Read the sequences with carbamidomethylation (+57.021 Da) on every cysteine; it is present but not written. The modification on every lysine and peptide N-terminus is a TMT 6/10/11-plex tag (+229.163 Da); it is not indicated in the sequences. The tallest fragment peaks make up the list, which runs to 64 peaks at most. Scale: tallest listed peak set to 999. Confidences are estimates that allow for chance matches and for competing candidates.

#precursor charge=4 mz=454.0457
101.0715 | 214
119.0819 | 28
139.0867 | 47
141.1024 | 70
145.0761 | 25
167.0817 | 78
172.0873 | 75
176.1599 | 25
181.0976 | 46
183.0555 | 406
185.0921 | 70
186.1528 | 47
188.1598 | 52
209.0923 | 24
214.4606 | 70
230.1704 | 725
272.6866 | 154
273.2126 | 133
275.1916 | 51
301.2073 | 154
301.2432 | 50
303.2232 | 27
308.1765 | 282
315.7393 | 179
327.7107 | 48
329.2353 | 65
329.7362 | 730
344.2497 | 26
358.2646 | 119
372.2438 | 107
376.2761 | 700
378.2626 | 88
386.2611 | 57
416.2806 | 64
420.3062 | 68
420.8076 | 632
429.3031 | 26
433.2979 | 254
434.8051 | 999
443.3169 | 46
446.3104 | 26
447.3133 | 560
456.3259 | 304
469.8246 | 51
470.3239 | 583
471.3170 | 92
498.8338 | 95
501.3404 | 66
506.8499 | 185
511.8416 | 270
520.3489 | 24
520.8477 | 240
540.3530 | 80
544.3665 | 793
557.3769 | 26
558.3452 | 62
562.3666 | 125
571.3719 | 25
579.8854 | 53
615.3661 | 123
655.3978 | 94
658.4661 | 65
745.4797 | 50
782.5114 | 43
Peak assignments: {"434.8051": "b4^2", "544.3665": "y3", "329.7362": "b2^2", "230.1704": "intact tag", "376.2761": "y1", "470.3239": "b5^2", "447.3133": "y2", "511.8416": "b6-H2O^2", "520.8477": "b6^2", "101.0715": "Imm-Q", "301.2073": "b1", "272.6866": "y3^2", "273.2126": "a1", "562.3666": "b7-H2O^2", "358.2646": "y1-H2O", "655.3978": "y4-NH3", "378.2626": "b3^2", "658.4661": "b2", "429.3031": "y2-H2O", "571.3719": "b7^2"}
Best hit: AKPLATTQPAK - high
Elemental formula: C74[13C]12H148N17[15N]3O21
Theoretical neutral mass: 1812.1442 Da
Error: +5.3 ppm
Explained intensity: 61%
Bond coverage: 10 of 10
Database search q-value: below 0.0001
From protein: Microtubule-associated protein 4 (Map4, P27546)
Residues: 672-682
Species: Mus musculus
Precursor neutral mass: 1812.154 Da
Stretches of unproven order: none

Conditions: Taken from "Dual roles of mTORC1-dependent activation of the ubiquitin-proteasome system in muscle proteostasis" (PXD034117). The sample is from Mus musculus. Sample conditions: material: skeletal muscle. Enzyme used for proteolysis: trypsin. Tandem mass spectra were obtained on Q Exactive HF.